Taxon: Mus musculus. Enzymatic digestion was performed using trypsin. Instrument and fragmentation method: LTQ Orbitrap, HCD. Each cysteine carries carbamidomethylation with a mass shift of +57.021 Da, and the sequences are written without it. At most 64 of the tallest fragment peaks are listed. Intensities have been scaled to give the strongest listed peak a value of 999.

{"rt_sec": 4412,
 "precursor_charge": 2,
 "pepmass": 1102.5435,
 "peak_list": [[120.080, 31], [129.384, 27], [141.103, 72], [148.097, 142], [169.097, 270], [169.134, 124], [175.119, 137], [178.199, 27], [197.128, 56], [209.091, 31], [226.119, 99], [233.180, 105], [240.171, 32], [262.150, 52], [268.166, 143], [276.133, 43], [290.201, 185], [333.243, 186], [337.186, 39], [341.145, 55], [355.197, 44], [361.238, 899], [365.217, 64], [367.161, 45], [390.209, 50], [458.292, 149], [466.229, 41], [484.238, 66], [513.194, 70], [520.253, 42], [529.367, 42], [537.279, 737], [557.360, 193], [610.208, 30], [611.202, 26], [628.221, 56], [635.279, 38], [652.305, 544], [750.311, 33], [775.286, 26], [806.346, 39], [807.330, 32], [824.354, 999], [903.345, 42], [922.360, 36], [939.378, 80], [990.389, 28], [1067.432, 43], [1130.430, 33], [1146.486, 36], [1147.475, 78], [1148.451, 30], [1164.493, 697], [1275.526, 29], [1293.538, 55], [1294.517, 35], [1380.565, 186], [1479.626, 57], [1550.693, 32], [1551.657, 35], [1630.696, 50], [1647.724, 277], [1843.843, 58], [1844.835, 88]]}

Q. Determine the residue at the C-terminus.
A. Arginine, R.

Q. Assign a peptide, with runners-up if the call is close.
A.
#1 [Dimethyl:2H(4)]-VTGAPVPAVSEPQDGDDFQSR, probability 90%

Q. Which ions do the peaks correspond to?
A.
ion	m/z
immonium F	120.080
AP-CO internal	141.103
AP internal	169.097
PV-CO internal	169.134
y1+	175.119
PV internal	197.128
PQ internal	226.119
b2+	233.180
y2+	262.150
APV internal	268.166
FQ internal	276.133
b3+	290.201
a4+	333.243
PQD internal	341.145
PAVS internal	355.197
b4+	361.238
APVP internal	365.217
y3+	390.209
b5+	458.292
PAVSE internal	484.238
PQDGD internal	513.194
y4-NH3+	520.253
a6+	529.367
y4+	537.279
b6+	557.360
PQDGDD internal	628.221
y5-NH3+	635.279
y5+	652.305
y6-NH3+	750.311
y7-H2O+	806.346
y7-NH3+	807.330
y7+	824.354
y8-NH3+	922.360
y8+	939.378
y9+	1067.432
y10-H2O+	1146.486
y10-NH3+	1147.475
y10+	1164.493
y11-H2O+	1275.526
y11+	1293.538
y12+	1380.565
y13+	1479.626
y15-NH3+	1630.696
y15+	1647.724
y17+	1843.843
y17+ isotope	1844.835

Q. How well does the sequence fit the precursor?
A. Compared with the calculated m/z (1102.5420), the error amounts to +1.3 ppm.